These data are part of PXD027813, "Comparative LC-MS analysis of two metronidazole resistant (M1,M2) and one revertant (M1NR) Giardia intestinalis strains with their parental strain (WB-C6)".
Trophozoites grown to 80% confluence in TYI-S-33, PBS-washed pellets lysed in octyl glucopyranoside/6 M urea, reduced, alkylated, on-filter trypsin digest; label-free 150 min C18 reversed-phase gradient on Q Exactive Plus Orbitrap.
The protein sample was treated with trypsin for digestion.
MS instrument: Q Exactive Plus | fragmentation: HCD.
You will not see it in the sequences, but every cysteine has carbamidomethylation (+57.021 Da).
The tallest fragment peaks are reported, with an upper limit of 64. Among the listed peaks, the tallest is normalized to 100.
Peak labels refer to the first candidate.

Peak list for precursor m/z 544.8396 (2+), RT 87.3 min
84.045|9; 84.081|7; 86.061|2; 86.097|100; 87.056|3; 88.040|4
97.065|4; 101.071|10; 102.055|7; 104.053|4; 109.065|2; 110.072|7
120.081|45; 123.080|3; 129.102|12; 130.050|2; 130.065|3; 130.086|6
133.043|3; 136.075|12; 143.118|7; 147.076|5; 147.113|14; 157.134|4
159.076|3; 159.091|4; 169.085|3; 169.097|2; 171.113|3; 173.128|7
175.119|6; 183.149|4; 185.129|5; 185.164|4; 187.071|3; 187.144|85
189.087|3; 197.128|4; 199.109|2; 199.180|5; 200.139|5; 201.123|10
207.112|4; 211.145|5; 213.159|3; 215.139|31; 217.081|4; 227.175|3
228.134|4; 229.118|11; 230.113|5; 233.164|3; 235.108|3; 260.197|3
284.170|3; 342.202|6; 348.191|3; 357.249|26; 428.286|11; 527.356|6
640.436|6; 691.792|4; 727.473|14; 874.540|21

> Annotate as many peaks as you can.
86.097 is L/I immonium, 187.144 is a2, 120.081 is F immonium, 215.139 is b2, 357.249 is y3, 874.540 is y8, 727.473 is y7, 147.113 is y1, 129.102 is y1-H2O, 428.286 is y4, 201.123 is SL internal, 173.128 is SL-CO internal, 84.081 is K-NH3 immonium, 143.118 is VA-CO internal, 527.356 is y5, 130.086 is y1-NH3, 640.436 is y6, 211.145 is PL internal, 183.149 is PL-CO internal, 207.112 is FS-CO internal, 185.164 is LV-CO internal, 197.128 is b2-H2O, 171.113 is VA internal, 213.159 is LV internal, 235.108 is FS internal, 260.197 is y2, 348.191 is LFS internal, 169.097 is AP internal

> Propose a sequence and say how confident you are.
  TLFSLVAPLK: very high

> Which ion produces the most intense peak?
The peak at m/z 86.097 is assigned to L/I immonium, which represents the immonium ion of leucine or isoleucine.

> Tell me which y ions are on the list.
y1, y2, y3, y4, y5, y6, y7 and y8.

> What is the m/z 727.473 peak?
The peak at m/z 727.473 is assigned to y7, which represents the last 7 residues (SLVAPLK), charge 1+.